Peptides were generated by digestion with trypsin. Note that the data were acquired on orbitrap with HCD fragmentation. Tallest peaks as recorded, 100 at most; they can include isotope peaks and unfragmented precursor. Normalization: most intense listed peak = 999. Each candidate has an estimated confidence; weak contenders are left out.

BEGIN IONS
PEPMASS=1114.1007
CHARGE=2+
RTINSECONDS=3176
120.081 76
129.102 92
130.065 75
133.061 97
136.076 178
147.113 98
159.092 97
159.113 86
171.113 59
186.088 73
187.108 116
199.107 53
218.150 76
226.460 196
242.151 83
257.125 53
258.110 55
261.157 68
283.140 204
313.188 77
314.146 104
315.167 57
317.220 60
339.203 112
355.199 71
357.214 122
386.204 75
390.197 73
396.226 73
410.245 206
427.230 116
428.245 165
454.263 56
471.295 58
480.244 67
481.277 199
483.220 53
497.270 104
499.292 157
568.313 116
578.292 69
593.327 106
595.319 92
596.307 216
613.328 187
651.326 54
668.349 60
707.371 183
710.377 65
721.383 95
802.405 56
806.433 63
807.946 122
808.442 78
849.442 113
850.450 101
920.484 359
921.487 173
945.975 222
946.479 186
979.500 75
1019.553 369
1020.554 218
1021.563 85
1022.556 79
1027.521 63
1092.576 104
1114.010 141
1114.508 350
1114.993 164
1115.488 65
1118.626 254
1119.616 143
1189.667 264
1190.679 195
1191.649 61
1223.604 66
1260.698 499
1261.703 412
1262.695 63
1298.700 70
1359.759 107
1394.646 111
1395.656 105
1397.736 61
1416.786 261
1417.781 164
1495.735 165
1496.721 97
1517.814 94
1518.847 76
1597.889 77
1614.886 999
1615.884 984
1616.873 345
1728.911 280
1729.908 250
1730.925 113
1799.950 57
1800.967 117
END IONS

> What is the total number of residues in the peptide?
23 residues long.

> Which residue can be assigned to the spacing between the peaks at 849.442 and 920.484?
Peak-to-peak difference 71.042; matches alanine (A), residue mass 71.037.

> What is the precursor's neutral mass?
Subtract 1.00728 from the m/z and multiply the result by 2: 2226.187 Da.

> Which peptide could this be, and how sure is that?
SVIGAANPTGVAAVVAQQFEVAK
Probability correct: 0.90

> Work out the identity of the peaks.
immonium F 120.08
y1-H2O 129.10
y1 147.11
a2 159.11
int(IG) 171.11
int(AN) 186.09
b2 187.11
int(PT) 199.11
y2 218.15
int(IGA) 242.15
int(QQ) 257.13
int(ANP) 283.14
int(IGAA) 313.19
int(GAAN) 314.15
y3 317.22
b4-H2O 339.20
int(PTGV) 355.20
b4 357.21
b5-H2O 410.25
int(VAQQ) 427.23
b5 428.25
a6 471.30
b6-H2O 481.28
int(PTGVAA) 497.27
b6 499.29
y5 593.33
b7-H2O 595.32
b7-NH3 596.31
b7 613.33
b8 710.38
y6 721.38
y16++ 807.95
y16++ iso1 808.44
y7 849.44
y7 iso1 850.45
y8 920.48
y8 iso1 921.49
y9 1019.55
y9 iso1 1020.55
y9 iso2 1021.56
b13-NH3 1092.58
y10 1118.63
y11 1189.67
y11 iso1 1190.68
b14-NH3 1191.65
y12 1260.70
y12 iso1 1261.70
y13 1359.76
y14 1416.79
y14 iso1 1417.78
y15 1517.81
y16-NH3 1597.89
y16 1614.89
y16 iso1 1615.88
y17 1728.91
y17 iso1 1729.91
y17 iso2 1730.93
y18 1799.95
y18 iso1 1800.97

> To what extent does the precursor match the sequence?
The computed m/z is 1114.1077; the error is therefore -6.3 ppm.

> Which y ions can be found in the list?
y1, y2, y3, y5, y6, y7, y8, y9, y10, y11, y12, y13, y14, y15, y16, y17 and y18.